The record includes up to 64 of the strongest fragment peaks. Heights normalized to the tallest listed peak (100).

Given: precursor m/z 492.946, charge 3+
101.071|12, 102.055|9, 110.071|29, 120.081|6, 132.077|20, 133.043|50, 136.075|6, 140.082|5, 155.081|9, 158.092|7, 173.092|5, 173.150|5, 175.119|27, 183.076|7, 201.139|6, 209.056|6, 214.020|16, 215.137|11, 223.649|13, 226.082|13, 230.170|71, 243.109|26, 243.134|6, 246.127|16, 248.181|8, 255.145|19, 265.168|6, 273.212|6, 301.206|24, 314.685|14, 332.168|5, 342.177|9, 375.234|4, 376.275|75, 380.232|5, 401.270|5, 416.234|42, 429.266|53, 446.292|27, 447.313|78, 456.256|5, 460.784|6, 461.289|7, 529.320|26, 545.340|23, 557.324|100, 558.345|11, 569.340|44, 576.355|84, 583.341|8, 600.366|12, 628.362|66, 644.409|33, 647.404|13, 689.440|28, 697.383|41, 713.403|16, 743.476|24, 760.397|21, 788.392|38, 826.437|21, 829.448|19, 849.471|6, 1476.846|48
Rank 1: (tmt)-AQQAC(cam)IEAK(tmt)
Conf.: 99%
Also possible: none
Monoisotopic mass: 1475.8172 Da
Matched intensity: 55%
Bond coverage: 8 of 8
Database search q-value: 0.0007
Protein match: E3 ubiquitin-protein ligase CHIP (STUB1, Q9UNE7)
Location: 195-203
Fragment assignments:
* 557.324 = b3
* 576.355 = y3
* 447.313 = y2
* 376.275 = y1
* 230.170 = intact tag
* 628.362 = b4
* 429.266 = b2
* 133.043 = imm. C(cam)
* 416.234 = y5-H2O++
* 788.392 = b5
* 689.440 = y4
* 301.206 = b1
* 760.397 = a5
* 101.071 = imm. Q
* 600.366 = a4
* 215.137 = int(IE-CO)
* 558.345 = y3-H2O
* 102.055 = imm. E
* 849.471 = y5
* 273.212 = a1
* 243.134 = int(IE)
* 401.270 = a2

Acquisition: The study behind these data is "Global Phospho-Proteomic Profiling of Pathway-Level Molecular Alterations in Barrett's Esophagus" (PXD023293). The sample was prepared from Homo sapiens. Sample conditions: material: esophageal biopsy; multiplexed: Barrett's esophagus, paired adjacent normal and non-Barrett's control biopsies. The digest was prepared with trypsin. Spectrometer: Q Exactive HF-X. Fragment m/z values are singly charged equivalents where a charge could be assigned, and as recorded otherwise.